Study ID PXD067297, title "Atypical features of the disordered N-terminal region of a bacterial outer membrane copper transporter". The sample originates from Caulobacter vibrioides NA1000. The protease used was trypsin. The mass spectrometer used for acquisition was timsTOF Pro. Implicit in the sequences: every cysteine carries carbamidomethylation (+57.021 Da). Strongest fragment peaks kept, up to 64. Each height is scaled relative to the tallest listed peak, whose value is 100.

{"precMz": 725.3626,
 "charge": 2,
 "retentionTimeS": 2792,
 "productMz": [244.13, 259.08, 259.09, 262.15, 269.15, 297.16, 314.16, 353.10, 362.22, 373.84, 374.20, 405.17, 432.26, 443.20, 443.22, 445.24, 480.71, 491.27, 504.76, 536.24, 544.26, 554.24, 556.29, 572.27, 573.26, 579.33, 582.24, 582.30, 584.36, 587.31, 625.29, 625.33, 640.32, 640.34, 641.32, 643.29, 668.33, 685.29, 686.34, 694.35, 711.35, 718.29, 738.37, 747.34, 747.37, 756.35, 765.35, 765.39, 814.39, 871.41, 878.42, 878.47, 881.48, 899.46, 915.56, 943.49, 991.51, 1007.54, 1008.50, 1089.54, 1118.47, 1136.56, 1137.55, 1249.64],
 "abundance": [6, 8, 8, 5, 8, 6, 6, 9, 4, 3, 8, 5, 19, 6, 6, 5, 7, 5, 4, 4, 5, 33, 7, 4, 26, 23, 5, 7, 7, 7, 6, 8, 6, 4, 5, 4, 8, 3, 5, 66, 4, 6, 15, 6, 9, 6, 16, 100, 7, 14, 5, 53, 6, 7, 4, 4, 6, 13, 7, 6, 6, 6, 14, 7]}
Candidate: EALEELADFAVSR
Match probability: 99%
PTMs: none; Chemical formula: C63H100N16O23; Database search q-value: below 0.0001; Taxon: Caulobacter vibrioides; Neutral mass: 1448.711 Da; Residues the ladder does not order: E1-A2, A10-V11, S12-R13
Ions assigned:
ion	m/z
y2	262.15
b3	314.16
y7-H2O^2+	374.20
y4	432.26
b4	443.22
b5-H2O	554.24
y5	579.33
y11^2+	625.33
y6	694.35
b7-H2O	738.37
y7-H2O	747.37
y7	765.39
b8	871.41
y8	878.47
y10	1136.56
y11	1249.64